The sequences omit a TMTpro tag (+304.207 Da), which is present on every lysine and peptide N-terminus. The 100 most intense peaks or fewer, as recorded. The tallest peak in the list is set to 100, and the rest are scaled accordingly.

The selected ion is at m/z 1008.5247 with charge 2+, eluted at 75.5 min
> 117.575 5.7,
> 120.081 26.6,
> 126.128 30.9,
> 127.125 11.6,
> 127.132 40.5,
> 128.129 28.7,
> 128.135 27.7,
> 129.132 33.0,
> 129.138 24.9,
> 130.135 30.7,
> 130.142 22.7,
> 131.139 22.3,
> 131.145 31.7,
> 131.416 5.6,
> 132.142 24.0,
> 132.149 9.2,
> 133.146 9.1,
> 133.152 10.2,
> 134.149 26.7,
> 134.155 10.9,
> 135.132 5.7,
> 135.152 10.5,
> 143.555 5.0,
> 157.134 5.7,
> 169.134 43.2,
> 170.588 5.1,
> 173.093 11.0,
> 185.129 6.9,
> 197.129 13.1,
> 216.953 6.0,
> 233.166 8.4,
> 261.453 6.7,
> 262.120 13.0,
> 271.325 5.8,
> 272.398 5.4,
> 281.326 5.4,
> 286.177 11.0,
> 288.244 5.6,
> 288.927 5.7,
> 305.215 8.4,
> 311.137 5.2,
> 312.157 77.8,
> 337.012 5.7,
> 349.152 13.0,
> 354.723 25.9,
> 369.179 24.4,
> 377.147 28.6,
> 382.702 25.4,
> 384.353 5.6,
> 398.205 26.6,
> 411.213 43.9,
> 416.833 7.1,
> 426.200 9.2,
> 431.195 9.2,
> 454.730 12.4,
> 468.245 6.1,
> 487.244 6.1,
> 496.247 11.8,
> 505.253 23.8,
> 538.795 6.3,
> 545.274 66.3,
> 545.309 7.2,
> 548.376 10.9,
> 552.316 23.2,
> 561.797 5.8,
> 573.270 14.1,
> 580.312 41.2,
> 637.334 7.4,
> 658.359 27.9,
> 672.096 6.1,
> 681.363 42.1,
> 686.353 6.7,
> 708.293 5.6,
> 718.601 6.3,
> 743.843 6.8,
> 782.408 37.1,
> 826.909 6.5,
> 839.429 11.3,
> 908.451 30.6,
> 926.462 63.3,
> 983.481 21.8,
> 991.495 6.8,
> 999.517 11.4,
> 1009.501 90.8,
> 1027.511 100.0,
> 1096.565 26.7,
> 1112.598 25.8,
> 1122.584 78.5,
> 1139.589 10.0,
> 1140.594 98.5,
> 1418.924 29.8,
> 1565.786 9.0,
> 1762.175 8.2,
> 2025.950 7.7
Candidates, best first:
1) SGMTTGSTLPVDGGFLAT	0.90
Formula: C81[13C]7H143N19[15N]2O30S | Monoisotopic mass: 2015.0206 Da | Backbone bonds with an ion: 8 of 17 | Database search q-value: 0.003 | Stretches of unproven order: S1-M3, P10-G14, F15-T18
Peak annotations: [(1027.51, "b8"), (1140.59, "b9"), (1122.58, "b9-H2O"), (312.16, "internal PVD"), (926.46, "b7"), (169.13, "internal PV-CO"), (681.36, "b4"), (580.31, "b3"), (127.13, "reporter"), (782.41, "b5"), (129.13, "reporter"), (131.15, "reporter"), (126.13, "reporter"), (130.14, "reporter"), (908.45, "b7-H2O"), (128.13, "reporter"), (377.15, "internal DGGF"), (128.14, "reporter"), (134.15, "reporter"), (120.08, "immonium F"), (1112.60, "a9"), (129.14, "reporter"), (369.18, "internal PVDG"), (132.14, "reporter"), (552.32, "a3"), (130.14, "reporter"), (131.14, "reporter"), (573.27, "internal PVDGGF"), (197.13, "internal PV"), (262.12, "internal GGF"), (127.13, "reporter"), (999.52, "parent-H2O(2+)"), (839.43, "b6"), (173.09, "y2-H2O"), (286.18, "y3-H2O"), (134.16, "reporter"), (135.15, "reporter"), (133.15, "reporter"), (132.15, "reporter"), (426.20, "internal PVDGG"), (133.15, "reporter"), (1565.79, "b14"), (305.22, "whole tag"), (185.13, "internal LA"), (157.13, "internal LA-CO")]

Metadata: organism=Mus musculus. The sample: run type: fraction series; material: white adipose tissue; fraction: basic pH reverse phase fraction 34. Protease: trypsin. Acquired on Q Exactive HF with HCD.